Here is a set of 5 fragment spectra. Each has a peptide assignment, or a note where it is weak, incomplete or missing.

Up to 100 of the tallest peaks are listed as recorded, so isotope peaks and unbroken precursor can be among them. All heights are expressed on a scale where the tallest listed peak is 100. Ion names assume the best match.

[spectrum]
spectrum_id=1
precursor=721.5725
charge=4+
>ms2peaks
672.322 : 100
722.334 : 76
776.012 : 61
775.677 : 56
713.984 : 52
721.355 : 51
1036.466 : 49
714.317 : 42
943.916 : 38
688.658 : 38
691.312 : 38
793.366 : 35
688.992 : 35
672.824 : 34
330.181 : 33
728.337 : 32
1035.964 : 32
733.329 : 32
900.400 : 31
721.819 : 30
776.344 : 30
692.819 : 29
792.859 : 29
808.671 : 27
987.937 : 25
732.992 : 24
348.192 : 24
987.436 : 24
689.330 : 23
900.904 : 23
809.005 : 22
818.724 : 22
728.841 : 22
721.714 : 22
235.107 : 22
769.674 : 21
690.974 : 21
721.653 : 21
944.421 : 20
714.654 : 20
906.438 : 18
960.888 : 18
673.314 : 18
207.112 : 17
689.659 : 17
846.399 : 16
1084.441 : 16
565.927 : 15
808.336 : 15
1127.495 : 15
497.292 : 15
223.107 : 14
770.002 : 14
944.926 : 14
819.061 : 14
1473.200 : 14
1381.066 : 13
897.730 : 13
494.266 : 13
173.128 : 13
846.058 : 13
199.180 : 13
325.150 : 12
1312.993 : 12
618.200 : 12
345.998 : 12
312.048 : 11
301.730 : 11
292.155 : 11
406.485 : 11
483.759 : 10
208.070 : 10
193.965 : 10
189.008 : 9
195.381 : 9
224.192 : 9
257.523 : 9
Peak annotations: no ion series assigned
Candidates: none found

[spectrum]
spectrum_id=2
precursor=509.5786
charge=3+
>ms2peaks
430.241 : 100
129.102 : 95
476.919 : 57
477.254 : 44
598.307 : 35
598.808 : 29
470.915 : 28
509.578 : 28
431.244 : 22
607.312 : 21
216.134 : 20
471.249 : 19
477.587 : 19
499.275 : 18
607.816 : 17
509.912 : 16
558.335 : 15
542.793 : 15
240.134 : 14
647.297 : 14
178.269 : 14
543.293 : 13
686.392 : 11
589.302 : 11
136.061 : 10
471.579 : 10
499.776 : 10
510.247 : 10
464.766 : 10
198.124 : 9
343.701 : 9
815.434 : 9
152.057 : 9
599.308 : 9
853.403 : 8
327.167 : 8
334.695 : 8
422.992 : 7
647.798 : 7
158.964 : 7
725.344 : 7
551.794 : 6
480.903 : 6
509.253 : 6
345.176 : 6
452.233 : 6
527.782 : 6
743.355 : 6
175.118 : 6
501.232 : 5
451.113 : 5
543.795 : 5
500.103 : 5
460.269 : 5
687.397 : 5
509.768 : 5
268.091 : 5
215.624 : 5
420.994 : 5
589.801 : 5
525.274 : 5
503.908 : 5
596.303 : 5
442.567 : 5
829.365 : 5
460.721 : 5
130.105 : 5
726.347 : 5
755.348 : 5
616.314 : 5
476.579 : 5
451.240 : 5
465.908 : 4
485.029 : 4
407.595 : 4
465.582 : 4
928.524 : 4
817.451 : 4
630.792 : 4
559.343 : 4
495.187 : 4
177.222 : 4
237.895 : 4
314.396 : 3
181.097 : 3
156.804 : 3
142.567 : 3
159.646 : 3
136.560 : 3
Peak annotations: [(175.118, "y1"), (198.124, "b2-H2O"), (215.624, "y4++"), (216.134, "b2"), (327.167, "b3-H2O"), (334.695, "y6-H2O++"), (343.701, "y6++"), (345.176, "b3"), (430.241, "y4"), (431.244, "y4 isotope"), (464.766, "y8++"), (476.919, "precursor-H3PO4+++"), (477.254, "precursor-H3PO4+++ isotope"), (477.587, "precursor-H3PO4+++ 2nd isotope"), (499.275, "y9-H3PO4++"), (499.776, "y9-H3PO4++ isotope"), (501.232, "b5-H3PO4"), (503.908, "precursor-NH3+++"), (509.578, "precursor+++"), (509.912, "precursor+++ isotope"), (510.247, "precursor+++ 2nd isotope"), (542.793, "y10-H3PO4++"), (543.293, "y10-H3PO4++ isotope"), (543.795, "y10-H3PO4++ 2nd isotope"), (558.335, "y5"), (559.343, "y5 isotope"), (607.312, "y11-H3PO4++"), (607.816, "y11-H3PO4++ isotope"), (647.297, "y11-H2O++"), (647.798, "y11-H2O++ isotope"), (686.392, "y6"), (687.397, "y6 isotope"), (743.355, "b7-H3PO4"), (815.434, "y7"), (928.524, "y8")]
Candidates:
* SKESS[Phospho]IEQKPASR 0.85
* SKES[Phospho]SIEQKPASR 0.10
The site of the modification is ambiguous.
Formula: C59H104N19O26P

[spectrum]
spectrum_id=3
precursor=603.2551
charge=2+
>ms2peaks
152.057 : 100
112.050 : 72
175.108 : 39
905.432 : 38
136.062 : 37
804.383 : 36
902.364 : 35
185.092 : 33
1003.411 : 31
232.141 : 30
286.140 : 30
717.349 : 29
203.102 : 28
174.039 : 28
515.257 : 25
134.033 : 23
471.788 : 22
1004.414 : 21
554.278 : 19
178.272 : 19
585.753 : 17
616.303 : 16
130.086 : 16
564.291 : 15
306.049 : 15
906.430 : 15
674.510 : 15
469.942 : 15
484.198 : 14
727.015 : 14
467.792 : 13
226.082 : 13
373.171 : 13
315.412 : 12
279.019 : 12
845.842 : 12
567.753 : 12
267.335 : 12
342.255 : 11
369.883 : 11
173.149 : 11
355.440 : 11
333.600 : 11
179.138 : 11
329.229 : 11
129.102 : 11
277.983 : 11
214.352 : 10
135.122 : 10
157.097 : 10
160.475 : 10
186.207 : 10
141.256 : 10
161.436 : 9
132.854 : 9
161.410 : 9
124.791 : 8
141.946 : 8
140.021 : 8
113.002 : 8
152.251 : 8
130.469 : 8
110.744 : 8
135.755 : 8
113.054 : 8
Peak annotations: [(175.108, "a2"), (185.092, "b2-H2O"), (203.102, "b2"), (232.141, "y2"), (286.140, "b3-H2O"), (373.171, "b4-H2O"), (515.257, "y5-H3PO4"), (554.278, "precursor-H3PO4++"), (616.303, "y6-H3PO4"), (717.349, "y7-H3PO4"), (804.383, "y8-H3PO4"), (902.364, "y8"), (905.432, "y9-H3PO4"), (906.430, "y9-H3PO4 isotope"), (1003.411, "y9"), (1004.414, "y9 isotope")]
Candidates:
* TTTSTTS[Phospho]VDGR 0.95
Formula: C43H77N14O24P

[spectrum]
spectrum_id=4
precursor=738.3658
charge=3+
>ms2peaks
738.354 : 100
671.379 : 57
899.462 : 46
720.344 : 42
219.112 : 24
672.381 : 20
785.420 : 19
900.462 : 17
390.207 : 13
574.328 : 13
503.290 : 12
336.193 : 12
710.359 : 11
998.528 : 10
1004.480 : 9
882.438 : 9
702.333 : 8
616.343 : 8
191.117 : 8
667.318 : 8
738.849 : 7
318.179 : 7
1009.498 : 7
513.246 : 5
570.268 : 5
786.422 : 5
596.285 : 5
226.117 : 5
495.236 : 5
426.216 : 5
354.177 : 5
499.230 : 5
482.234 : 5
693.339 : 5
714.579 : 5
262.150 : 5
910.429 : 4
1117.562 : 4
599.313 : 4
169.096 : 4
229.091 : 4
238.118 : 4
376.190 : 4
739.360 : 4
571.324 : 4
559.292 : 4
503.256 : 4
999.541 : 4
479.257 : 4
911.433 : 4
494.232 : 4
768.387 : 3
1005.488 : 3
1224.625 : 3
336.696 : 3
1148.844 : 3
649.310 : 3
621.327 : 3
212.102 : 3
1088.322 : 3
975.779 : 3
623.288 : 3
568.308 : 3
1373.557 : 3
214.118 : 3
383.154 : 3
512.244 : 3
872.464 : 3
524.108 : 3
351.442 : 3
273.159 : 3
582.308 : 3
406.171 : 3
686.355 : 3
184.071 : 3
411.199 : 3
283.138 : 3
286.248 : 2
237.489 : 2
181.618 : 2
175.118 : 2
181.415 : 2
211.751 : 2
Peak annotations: [(169.096, "internal-PA"), (175.118, "y1"), (191.117, "a2"), (212.102, "internal-NP"), (214.118, "internal-VN"), (219.112, "b2"), (229.091, "internal-NN"), (262.150, "y2"), (283.138, "internal-NPA"), (318.179, "b3"), (336.193, "y6++"), (336.696, "y6++ isotope"), (390.207, "y3"), (503.256, "b5"), (503.290, "y4"), (574.328, "y5"), (599.313, "b6-NH3"), (616.343, "b6"), (671.379, "y6"), (672.381, "y6 isotope"), (738.354, "precursor+++"), (785.420, "y7"), (786.422, "y7 isotope"), (882.438, "y8-NH3"), (899.462, "y8"), (900.462, "y8 isotope"), (998.528, "y9"), (999.541, "y9 isotope"), (1004.480, "b10-H3PO4"), (1005.488, "b10-H3PO4 isotope"), (1117.562, "b11-H3PO4")]
Candidates:
* FAVANLSTMS[Phospho]LVNNPALQSR 0.45
* FAVANLST[Phospho]MSLVNNPALQSR 0.25
* FAVANLS[Phospho]TMSLVNNPALQSR 0.25
The site of the modification is ambiguous.

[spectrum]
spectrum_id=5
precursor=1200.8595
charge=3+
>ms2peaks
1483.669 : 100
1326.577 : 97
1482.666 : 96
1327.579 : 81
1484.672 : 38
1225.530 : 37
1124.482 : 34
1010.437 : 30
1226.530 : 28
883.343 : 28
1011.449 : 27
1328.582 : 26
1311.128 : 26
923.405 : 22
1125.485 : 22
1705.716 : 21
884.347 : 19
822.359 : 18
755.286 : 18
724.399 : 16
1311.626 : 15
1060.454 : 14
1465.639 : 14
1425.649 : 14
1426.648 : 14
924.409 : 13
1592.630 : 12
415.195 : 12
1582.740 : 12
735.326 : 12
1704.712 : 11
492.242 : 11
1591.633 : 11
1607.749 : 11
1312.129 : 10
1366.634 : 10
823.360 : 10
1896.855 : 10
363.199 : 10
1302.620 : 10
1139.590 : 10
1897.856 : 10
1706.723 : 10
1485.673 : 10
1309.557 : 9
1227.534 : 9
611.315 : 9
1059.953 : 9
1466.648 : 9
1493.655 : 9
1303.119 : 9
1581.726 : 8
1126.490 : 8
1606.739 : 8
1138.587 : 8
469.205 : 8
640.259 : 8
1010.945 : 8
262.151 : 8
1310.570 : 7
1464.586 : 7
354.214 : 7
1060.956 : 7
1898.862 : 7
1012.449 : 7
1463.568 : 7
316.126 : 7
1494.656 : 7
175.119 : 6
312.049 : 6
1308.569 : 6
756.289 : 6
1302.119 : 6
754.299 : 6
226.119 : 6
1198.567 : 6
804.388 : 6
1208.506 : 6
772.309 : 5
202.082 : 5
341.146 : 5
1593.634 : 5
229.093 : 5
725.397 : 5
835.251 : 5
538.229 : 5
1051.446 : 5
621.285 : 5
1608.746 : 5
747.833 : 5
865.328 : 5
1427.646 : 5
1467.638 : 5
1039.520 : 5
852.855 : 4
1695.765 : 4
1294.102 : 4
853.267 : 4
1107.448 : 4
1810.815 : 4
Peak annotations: [(175.119, "y1"), (202.082, "internal-SN"), (226.119, "internal-PQ"), (229.093, "internal-NN"), (262.151, "y2"), (316.126, "internal-SNN"), (341.146, "internal-PQD"), (354.214, "internal-PQK"), (363.199, "y3"), (415.195, "internal-SNNV"), (469.205, "internal-PQDQ"), (492.242, "y4"), (611.315, "internal-PQKEQ"), (621.285, "y5"), (640.259, "b6-H3PO4"), (724.399, "internal-PQKEQI"), (725.397, "internal-PQKEQI isotope"), (735.326, "y6"), (755.286, "b7-H3PO4"), (756.289, "b7-H3PO4 isotope"), (822.359, "y7"), (823.360, "y7 isotope"), (835.251, "b7-H2O"), (852.855, "b14++"), (853.267, "b7"), (883.343, "b8-H3PO4"), (884.347, "b8-H3PO4 isotope"), (923.405, "y8"), (924.409, "y8 isotope"), (1010.437, "y9"), (1011.449, "y9 isotope"), (1012.449, "y9 2nd isotope"), (1051.446, "b18-NH3++"), (1059.953, "b18++"), (1060.454, "b18++ isotope"), (1060.956, "b18++ 2nd isotope"), (1107.448, "y10-NH3"), (1124.482, "y10"), (1125.485, "y10 isotope"), (1126.490, "y10 2nd isotope"), (1208.506, "y11-NH3"), (1225.530, "y11"), (1226.530, "y11 isotope"), (1227.534, "y11 2nd isotope"), (1302.119, "y24-NH3++"), (1302.620, "y24-NH3++ isotope"), (1303.119, "y24-NH3++ 2nd isotope"), (1308.569, "y12-H2O"), (1309.557, "y12-NH3"), (1310.570, "y12-NH3 isotope"), (1326.577, "y12"), (1327.579, "y12 isotope"), (1328.582, "y12 2nd isotope"), (1425.649, "y13"), (1426.648, "y13 isotope"), (1427.646, "y13 2nd isotope"), (1463.568, "b12"), (1464.586, "b12 isotope"), (1465.639, "y14-NH3"), (1466.648, "y14-NH3 isotope"), (1467.638, "y14-NH3 2nd isotope"), (1482.666, "y14"), (1483.669, "y14 isotope"), (1484.672, "y14 2nd isotope"), (1485.673, "y14 3rd isotope"), (1493.655, "b13-H3PO4"), (1494.656, "b13-H3PO4 isotope"), (1581.726, "y15"), (1582.740, "y15 isotope"), (1591.633, "b13"), (1592.630, "b13 isotope"), (1593.634, "b13 2nd isotope"), (1606.739, "b14-H3PO4"), (1607.749, "b14-H3PO4 isotope"), (1608.746, "b14-H3PO4 2nd isotope"), (1695.765, "y16"), (1704.712, "b14"), (1705.716, "b14 isotope"), (1706.723, "b14 2nd isotope"), (1896.855, "y18"), (1897.856, "y18 isotope"), (1898.862, "y18 2nd isotope")]
Candidates:
* [Acetyl]-SSES[Phospho]PQDQPQKEQISNNVGVTTNSTSNEETSR 0.85
* [Acetyl]-S[Phospho]SESPQDQPQKEQISNNVGVTTNSTSNEETSR 0.05
* [Acetyl]-SS[Phospho]ESPQDQPQKEQISNNVGVTTNSTSNEETSR 0.05
The site of the modification is ambiguous.
Formula: C139H227N44O66P

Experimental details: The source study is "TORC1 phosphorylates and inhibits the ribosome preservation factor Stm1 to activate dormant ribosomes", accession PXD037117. Species in the dataset: Saccharomyces cerevisiae and Homo sapiens. The instrument in this experiment was Orbitrap Fusion Lumos.